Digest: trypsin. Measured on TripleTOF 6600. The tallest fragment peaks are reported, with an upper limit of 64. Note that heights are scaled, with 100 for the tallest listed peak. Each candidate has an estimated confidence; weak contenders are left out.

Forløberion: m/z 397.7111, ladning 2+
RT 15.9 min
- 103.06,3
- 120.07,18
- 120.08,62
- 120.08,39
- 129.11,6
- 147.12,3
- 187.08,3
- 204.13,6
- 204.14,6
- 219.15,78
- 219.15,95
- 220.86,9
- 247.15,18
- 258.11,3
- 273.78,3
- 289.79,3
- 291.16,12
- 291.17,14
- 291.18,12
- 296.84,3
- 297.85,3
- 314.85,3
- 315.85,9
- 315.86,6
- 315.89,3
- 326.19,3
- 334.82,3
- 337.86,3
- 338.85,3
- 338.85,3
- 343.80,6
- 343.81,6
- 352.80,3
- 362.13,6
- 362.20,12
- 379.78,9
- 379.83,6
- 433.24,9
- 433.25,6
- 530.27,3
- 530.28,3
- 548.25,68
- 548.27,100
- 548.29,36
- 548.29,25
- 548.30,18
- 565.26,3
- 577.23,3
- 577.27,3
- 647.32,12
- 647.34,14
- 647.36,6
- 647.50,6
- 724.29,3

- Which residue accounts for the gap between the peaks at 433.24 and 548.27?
  A residue mass of 115.03, that of aspartate (D), matches the observed gap of 115.03.

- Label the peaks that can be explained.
  147.12 -> y1, 204.13 -> y2, 291.17 -> y3, 362.20 -> y4, 433.24 -> y5, 548.27 -> y6, 647.34 -> y7, 247.15 -> b2, 530.27 -> y6-H2O, 219.15 -> a2, 258.11 -> int(DAA), 120.08 -> immonium F

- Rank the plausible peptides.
  #1 FVDAASGK - good, 90%

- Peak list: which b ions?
  b2.

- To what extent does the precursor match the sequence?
  That is an error of +13.4 ppm, since the calculated m/z is 397.7058.